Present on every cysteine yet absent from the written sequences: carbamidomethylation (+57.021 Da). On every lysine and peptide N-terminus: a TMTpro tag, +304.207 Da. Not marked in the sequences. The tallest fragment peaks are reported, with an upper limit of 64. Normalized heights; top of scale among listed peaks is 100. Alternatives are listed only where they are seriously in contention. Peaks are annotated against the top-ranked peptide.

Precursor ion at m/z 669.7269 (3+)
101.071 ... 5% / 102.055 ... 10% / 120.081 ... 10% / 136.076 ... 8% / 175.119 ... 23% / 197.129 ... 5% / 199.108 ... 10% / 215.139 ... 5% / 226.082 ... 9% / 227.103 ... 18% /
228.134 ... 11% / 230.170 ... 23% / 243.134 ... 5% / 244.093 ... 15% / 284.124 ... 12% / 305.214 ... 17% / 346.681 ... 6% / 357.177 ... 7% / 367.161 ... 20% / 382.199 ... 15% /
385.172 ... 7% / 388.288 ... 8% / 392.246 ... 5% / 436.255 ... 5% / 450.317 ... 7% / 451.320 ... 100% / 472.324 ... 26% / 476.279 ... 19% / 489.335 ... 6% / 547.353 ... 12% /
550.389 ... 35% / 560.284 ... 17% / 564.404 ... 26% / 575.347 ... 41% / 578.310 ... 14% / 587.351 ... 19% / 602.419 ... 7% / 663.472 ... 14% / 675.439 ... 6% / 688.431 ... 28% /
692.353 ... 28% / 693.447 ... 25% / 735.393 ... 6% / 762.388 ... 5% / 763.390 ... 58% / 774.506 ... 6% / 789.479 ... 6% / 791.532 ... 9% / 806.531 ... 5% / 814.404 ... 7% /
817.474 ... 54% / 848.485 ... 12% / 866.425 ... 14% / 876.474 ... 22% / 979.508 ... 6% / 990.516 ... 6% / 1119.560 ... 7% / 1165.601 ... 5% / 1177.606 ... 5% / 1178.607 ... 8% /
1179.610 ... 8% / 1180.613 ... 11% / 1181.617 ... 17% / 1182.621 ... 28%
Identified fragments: [(451.320, "y1 +K"), (564.404, "y2 +I"), (693.447, "y3 +E"), (806.531, "y4 +I"), (476.279, "b2 +GN"), (575.347, "b3 +V"), (688.431, "b4 +L"), (817.474, "b5 +E"), (675.439, "y3-H2O"), (547.353, "a3"), (789.479, "a5"), (284.124, "int PEG"), (385.172, "int PEGT"), (102.055, "immonium E"), (305.214, "intact tag")]
Candidate peptides:
#1 GNVLEPEGTIEIK	secure
Modifications: only the fixed ones; Molecular formula: C77[13C]14H153N17[15N]4O28; Calculated mass: 2006.1545 Da; Mass error: +2.2 ppm; Intensity explained: 37%; Bonds covered: 8 of 12; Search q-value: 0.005
Looks chimeric with: MTVDDLIAR, 2+, precursor 669.38. Ions: y1 175.119, y4 472.324, y5 587.351, b5 866.425, b6 979.508

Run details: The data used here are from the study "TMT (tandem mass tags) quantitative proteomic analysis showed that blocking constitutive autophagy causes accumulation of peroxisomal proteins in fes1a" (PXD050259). Species: Arabidopsis thaliana. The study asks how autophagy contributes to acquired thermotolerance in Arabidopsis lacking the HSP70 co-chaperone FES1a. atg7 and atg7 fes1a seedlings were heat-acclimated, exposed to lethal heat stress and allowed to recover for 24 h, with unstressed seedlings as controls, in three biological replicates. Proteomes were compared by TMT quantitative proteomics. Experimental condition: material: seedlings; medium: MS solid medium. The proteins were cleaved with trypsin. Tandem mass spectra were obtained on Q Exactive HF by means of HCD fragmentation.